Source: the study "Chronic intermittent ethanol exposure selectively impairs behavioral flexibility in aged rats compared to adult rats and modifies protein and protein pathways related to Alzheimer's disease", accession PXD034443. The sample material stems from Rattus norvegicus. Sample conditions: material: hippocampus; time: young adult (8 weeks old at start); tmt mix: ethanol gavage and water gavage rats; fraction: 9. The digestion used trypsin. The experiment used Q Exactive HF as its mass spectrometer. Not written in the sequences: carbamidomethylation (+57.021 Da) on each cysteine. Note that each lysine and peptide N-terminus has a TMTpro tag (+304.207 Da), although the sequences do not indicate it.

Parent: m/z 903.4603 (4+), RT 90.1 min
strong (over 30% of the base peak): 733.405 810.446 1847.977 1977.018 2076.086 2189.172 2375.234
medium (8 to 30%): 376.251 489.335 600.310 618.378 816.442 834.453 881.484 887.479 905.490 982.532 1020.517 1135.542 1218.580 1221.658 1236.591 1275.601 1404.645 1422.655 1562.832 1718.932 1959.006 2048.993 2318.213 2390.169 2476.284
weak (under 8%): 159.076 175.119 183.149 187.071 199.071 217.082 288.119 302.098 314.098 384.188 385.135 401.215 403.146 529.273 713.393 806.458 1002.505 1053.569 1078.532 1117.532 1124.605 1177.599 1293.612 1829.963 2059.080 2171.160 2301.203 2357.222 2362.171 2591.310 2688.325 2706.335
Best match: ALEDTADDTGELVEERPPFPAATAPLAQPER, 99%
Modified residues: only the fixed ones
Formula: C151[13C]7H249N39[15N]2O55
Calculated mass: 3609.8123 Da
Precursor error: -0.1 ppm
Intensity explained: 97%
Bond coverage: 27 of 30
Precursor neutral mass: 3609.812 Da
Order not fixed by the main ion series: P17-F19, P29-E30
Identified fragments: internal TG 159.08, y1 175.12, internal AD 187.07, internal DT-18 199.07, internal DT 217.08, internal DTA 288.12, internal ADD 302.10, b1 376.25, y3-17 384.19, y3 401.22, internal DTAD 403.15, b2 489.34, y4 529.27, y5 600.31, b3 618.38, y6 713.39, b4 733.41, a5 806.46, y7 810.45, b5-18 816.44, b5 834.45, y8 881.48, b6-18 887.48, b6 905.49, y9 982.53, b7-18 1002.51, b7 1020.52, y10 1053.57, b8-18 1117.53, y11 1124.61, b8 1135.54, b9-18 1218.58, y12 1221.66, b9 1236.59, b10-18 1275.60, b10 1293.61, b11-18 1404.65, b11 1422.66, y15 1562.83, y16 1718.93, y17-18 1829.96, y17 1847.98, y18-18 1959.01, y18 1977.02, b16 2048.99, y19 2076.09, y20-18 2171.16, y20 2189.17, y21-17 2301.20, y21 2318.21, y22-18 2357.22, a19 2362.17, y22 2375.23, b19 2390.17, y23 2476.28, y24 2591.31, y25-18 2688.33, y25 2706.34